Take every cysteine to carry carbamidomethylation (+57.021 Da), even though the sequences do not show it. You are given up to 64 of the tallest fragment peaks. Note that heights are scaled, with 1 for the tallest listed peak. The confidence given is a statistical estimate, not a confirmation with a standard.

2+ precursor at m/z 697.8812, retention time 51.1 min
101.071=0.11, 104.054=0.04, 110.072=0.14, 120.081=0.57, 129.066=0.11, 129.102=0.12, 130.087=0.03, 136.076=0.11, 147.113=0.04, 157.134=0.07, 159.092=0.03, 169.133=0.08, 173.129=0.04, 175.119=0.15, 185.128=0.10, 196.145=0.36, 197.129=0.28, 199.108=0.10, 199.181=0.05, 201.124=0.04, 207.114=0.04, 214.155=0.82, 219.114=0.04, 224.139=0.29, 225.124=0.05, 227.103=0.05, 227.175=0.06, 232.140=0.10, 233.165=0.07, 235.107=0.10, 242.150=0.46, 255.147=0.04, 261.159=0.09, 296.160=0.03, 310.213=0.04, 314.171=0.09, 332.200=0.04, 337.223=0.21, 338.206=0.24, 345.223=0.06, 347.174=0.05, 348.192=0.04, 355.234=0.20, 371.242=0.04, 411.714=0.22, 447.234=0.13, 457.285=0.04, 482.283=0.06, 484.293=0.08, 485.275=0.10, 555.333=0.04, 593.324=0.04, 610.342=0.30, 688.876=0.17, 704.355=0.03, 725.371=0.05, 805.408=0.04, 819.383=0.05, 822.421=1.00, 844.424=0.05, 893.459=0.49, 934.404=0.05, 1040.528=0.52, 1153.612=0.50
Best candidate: QILFAPDQHLGR
Estimated confidence: 99%
Chemical formula: C63H99N19O17
Theoretical neutral mass: 1393.7466 Da
Precursor mass error: +0.9 ppm
Bonds covered: 10 of 11
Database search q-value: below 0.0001
Protein match: Quinolinate synthase (nadA, Q1D951)
Location: 145-156
Observed mass: 1393.748 Da
Explained peaks:
- a1, 101.071
- immonium H, 110.072
- immonium F, 120.081
- y1, 175.119
- int IL-CO, 199.181
- a2, 214.155
- int FA, 219.114
- b2-H2O, 224.139
- b2-NH3, 225.124
- int IL, 227.175
- y2, 232.140
- int LF-CO, 233.165
- b2, 242.150
- int LF, 261.159
- int LFA, 332.200
- b3-H2O, 337.223
- b3-NH3, 338.206
- y3, 345.223
- b3, 355.234
- y7²⁺, 411.714
- y8²⁺, 447.234
- y4, 482.283
- b4-H2O, 484.293
- b4-NH3, 485.275
- b5-H2O, 555.333
- y5, 610.342
- prec-H2O²⁺, 688.876
- y6, 725.371
- y7, 822.421
- y8, 893.459
- y9, 1040.528
- y10, 1153.612

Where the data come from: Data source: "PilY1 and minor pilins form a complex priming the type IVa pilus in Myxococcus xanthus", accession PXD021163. Species of origin: Myxococcus xanthus DK 1622. Sample details: strain: DK1622 derivative. Digestion: trypsin. Instrument of acquisition: Q Exactive.